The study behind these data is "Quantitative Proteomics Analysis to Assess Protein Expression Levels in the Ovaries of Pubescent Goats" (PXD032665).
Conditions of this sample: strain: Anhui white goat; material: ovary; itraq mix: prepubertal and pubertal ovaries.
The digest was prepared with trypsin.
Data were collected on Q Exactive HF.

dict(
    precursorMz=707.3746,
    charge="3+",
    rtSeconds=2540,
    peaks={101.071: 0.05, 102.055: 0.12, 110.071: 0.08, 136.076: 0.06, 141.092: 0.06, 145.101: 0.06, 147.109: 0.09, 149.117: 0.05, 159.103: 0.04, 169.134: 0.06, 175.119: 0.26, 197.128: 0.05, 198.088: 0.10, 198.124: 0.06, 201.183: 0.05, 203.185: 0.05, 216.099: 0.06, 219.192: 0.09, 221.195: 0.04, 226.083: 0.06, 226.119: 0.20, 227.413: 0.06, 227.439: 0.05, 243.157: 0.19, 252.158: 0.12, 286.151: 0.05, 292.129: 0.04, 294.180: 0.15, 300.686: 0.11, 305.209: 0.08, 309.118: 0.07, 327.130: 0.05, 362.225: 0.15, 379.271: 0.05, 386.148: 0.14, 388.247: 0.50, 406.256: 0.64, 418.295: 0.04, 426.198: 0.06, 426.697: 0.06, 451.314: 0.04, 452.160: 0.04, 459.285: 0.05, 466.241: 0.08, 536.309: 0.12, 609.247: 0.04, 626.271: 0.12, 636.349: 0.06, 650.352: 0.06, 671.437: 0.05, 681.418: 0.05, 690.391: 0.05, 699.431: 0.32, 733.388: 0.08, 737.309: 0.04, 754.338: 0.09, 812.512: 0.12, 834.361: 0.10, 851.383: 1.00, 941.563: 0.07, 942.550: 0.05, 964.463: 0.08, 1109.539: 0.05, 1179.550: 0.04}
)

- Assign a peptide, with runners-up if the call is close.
  (itraq8)-TPPVLENTLPQC(cam)YQR
Est. probability: 0.99

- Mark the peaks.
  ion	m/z
y1	175.119
y3	466.241
y4	626.271
y5	754.338
y6	851.383
y6^2+	426.198
y7	964.463
y9	1179.550
b1	406.256
b4	699.431
b5	812.512
b6	941.563
y2-17	286.151
y4-17	609.247
y5-17	737.309
y6-17	834.361
b4-18	681.418
a4	671.437
int. PV-28	169.134
int. PV	197.128
int. NT-18	198.088
int. PQ-28	198.124
int. NT	216.099
int. PQ	226.119
int. YQ	292.129
int. PPV	294.180
int. PQC(cam)	386.148
int. QC(cam)Y	452.160
int. PPVLE	536.309
int. PPVLEN	650.352
Q immonium	101.071
E immonium	102.055
Y immonium	136.076
y6^2+ iso1	426.697

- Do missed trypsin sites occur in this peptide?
  Zero missed sites.

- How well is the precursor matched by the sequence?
  The calculated m/z is 707.3752, so the error is -0.9 ppm.